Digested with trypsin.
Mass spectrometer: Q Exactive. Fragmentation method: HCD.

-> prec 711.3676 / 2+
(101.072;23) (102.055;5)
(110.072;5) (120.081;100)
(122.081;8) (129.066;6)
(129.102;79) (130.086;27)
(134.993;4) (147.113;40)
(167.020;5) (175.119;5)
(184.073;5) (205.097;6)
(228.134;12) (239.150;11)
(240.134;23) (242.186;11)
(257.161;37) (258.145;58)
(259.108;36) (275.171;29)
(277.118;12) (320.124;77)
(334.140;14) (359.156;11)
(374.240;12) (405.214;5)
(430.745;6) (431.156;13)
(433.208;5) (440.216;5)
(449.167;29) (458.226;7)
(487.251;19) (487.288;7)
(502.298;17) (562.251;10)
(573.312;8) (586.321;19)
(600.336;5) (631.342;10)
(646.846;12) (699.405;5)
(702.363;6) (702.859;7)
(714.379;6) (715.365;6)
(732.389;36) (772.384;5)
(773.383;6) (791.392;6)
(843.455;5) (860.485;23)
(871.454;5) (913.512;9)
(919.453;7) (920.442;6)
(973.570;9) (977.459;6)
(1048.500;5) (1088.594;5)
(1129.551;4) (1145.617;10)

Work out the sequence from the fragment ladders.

The precursor's neutral mass is 1420.721 Da, given m/z 711.3676 and charge 2+.

For the y series, read from the C-terminus and start from water plus a proton (19.018):
y1 147.113: +128.095 = K
y2 275.171: +128.058 = Q
y3 374.240: +99.069 = V
y(n) 502.298: +128.058 = tentatively Q, or A + G, order unknown
y(n) 631.342: +129.044 = E
y(n) 732.389: +101.047 = T
y(n) 860.485: +128.096 = K
y(n) 973.570: +113.085 = L/I
y(n) 1088.594: +115.024 = D
y(n) 1145.617: +57.023 = G
Interval from the last y ion to the full peptide (MH+): 276.11 = tentatively E + F, order unknown

The b ions, taken from the N-terminus, build up from a proton (1.007):
b2 277.118: +276.111 = tentatively E + F, order unknown
b3 334.140: +57.022 = G
b4 449.167: +115.027 = D
b5 562.251: +113.084 = L/I
b7 791.392: +229.141 = tentatively K + T, order unknown
b8 920.442: +129.050 = E
b9 977.459: +57.017 = G
b10 1048.500: +71.041 = A
Last b ion to MH+ minus water: 355.22 = an unassigned stretch

Combined: {276.111}GDLKTEGAVQK. These steps give only the mass of each gap. Leu and Ile weigh the same, so both are written L.

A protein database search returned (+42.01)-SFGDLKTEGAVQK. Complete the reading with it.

The gap of 276.111 is (+42.01)-SF, calculated 276.111.
Whole peptide: calculated 1420.720 Da, measured 1420.721.

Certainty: very strong
Ions assigned: y1 +K 147.113 | y2 +Q 275.171 | y3 +V 374.240 | y5 +GA 502.298 | y6 +E 631.342 | y7 +T 732.389 | y8 +K 860.485 | y8 2+ 430.745 | y9 +L 973.570 | y9 2+ 487.288 | y10 +D 1088.594 | y11 +G 1145.617 | y11 2+ 573.312 | y12 2+ +F 646.846 | b2 +(+42.01)-SF 277.118 | b3 +G 334.140 | b4 +D 449.167 | b5 +L 562.251 | b7 +KT 791.392 | b8 +E 920.442 | b9 +G 977.459 | b10 +A 1048.500 | y1-H2O 129.102 | y1-NH3 130.086 | y2-H2O 257.161 | y2-NH3 258.145 | y7-H2O 714.379 | y7-NH3 715.365 | y8-NH3 843.455 | b2-H2O 259.108 | b4-H2O 431.156 | b7-H2O 773.383 | b11-H2O 1129.551 | a1 102.055 | p-H2O 2+ 702.363 | p-NH3 2+ 702.859 | GA internal 129.066 | FG internal 205.097 | VQ internal 228.134 | LK internal 242.186 | FGD internal 320.124 | TEGA internal 359.156 | FGDL internal 433.208 | immonium Q 101.072 | immonium F 120.081